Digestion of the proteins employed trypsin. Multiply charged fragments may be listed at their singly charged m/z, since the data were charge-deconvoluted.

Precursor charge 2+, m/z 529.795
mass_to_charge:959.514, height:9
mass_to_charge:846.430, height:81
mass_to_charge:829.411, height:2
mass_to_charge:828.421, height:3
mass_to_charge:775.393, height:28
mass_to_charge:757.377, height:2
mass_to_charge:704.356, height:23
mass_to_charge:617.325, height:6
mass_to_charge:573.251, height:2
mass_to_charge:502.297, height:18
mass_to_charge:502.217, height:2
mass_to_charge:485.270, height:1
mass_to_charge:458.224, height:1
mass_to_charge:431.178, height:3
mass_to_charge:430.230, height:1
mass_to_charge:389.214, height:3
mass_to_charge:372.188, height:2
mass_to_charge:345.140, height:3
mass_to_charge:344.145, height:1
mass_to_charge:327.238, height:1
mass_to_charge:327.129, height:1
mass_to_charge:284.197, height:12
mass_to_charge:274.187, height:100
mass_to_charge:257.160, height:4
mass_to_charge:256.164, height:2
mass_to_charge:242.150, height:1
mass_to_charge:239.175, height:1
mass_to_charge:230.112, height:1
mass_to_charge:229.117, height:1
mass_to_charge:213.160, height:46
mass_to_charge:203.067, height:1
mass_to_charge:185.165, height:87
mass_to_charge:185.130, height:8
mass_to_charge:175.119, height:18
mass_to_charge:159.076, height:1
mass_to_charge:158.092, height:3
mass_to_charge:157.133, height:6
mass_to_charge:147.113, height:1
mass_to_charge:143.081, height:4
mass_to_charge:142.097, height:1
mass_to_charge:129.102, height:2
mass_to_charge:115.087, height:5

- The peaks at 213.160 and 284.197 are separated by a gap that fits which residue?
  For a gap of 71.037, the match is alanine (A), with residue mass 71.037.

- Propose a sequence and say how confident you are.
  VLAASDLDVR
Conf.: 99%

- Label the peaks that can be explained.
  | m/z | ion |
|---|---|
| 115.087 | int. AA-CO |
| 143.081 | int. AA |
| 157.133 | int. LA-CO |
| 158.092 | y_1-NH3 |
| 159.076 | int. AS |
| 175.119 | y_1 |
| 185.130 | int. LA |
| 185.165 | a_2 |
| 203.067 | int. SD |
| 213.160 | b_2 |
| 229.117 | int. DL |
| 230.112 | int. AAS |
| 256.164 | int. LAA |
| 257.160 | y_2-NH3 |
| 274.187 | y_2 |
| 284.197 | b_3 |
| 344.145 | int. DLD |
| 345.140 | int. AASD |
| 372.188 | y_3-NH3 |
| 389.214 | y_3 |
| 431.178 | int. SDLD |
| 485.270 | y_4-NH3 |
| 502.297 | y_4 |
| 617.325 | y_5 |
| 704.356 | y_6 |
| 757.377 | y_7-H2O |
| 775.393 | y_7 |
| 828.421 | y_8-H2O |
| 829.411 | y_8-NH3 |
| 846.430 | y_8 |
| 959.514 | y_9 |

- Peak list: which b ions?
  b2 and b3.